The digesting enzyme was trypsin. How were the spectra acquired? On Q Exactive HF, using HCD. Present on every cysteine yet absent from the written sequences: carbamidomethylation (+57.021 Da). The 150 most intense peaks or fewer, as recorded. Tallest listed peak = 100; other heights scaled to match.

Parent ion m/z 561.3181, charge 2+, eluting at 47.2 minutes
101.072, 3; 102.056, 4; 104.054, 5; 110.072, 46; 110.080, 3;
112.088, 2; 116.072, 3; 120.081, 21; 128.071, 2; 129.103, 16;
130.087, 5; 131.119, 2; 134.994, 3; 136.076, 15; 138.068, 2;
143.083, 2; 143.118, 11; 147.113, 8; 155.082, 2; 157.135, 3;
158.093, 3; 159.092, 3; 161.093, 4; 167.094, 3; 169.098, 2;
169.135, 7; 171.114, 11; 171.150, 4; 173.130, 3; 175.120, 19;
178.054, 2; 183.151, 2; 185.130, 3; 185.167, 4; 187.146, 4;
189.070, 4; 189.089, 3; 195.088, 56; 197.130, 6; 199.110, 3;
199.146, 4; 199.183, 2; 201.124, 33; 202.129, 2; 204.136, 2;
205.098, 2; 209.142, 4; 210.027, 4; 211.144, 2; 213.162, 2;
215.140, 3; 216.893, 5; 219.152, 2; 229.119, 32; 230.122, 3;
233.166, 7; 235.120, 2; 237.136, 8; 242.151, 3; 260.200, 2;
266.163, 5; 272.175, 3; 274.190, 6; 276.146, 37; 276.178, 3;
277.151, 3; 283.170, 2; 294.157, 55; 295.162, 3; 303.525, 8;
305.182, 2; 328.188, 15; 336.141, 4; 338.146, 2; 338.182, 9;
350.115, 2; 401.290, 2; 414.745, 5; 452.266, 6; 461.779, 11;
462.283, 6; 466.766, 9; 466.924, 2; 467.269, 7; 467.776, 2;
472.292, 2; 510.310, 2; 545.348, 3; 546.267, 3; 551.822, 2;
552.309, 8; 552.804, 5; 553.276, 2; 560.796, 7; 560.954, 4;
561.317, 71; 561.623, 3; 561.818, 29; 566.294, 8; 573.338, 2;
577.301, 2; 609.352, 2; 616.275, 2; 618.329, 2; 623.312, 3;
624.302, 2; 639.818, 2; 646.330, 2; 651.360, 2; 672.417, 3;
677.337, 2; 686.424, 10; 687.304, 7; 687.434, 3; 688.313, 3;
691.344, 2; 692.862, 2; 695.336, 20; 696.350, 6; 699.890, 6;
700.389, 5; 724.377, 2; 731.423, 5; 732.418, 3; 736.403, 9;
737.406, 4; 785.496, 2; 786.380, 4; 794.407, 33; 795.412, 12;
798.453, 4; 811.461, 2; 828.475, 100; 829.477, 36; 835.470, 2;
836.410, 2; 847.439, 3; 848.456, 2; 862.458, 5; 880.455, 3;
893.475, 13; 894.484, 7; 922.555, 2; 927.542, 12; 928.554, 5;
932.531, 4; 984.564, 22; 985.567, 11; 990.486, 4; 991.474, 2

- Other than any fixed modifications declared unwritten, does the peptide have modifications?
  No, none to report.

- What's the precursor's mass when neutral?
  The value is 1120.622 Da, the product of (m/z − 1.00728) and 2.

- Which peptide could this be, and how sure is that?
  HGVPWTVLGR
Certainty: 99%
Runners-up: nothing close

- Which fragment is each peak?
  110.07 = H immonium, 112.09 = R-17 immonium, 143.12 = int LG-28, 158.09 = y1-17, 159.09 = W immonium, 167.09 = a2, 169.14 = int VP-28, 171.11 = int LG, 173.13 = int TV-28, 175.12 = y1, 185.17 = int VL-28, 195.09 = b2, 197.13 = int VP, 201.12 = int TV, 202.13 = int TV iso1, 213.16 = int VL, 266.16 = a3, 276.15 = b3-18, 277.15 = b3-18 iso1, 294.16 = b3, 295.16 = b3 iso1, 414.75 = y7^2, 545.35 = y5, 552.31 = parent-18^2, 552.80 = parent-17^2, 561.32 = parent^2, 561.82 = parent^2 iso1, 731.42 = y6, 828.48 = y7, 829.48 = y7 iso1, 927.54 = y8, 984.56 = y9, 985.57 = y9 iso1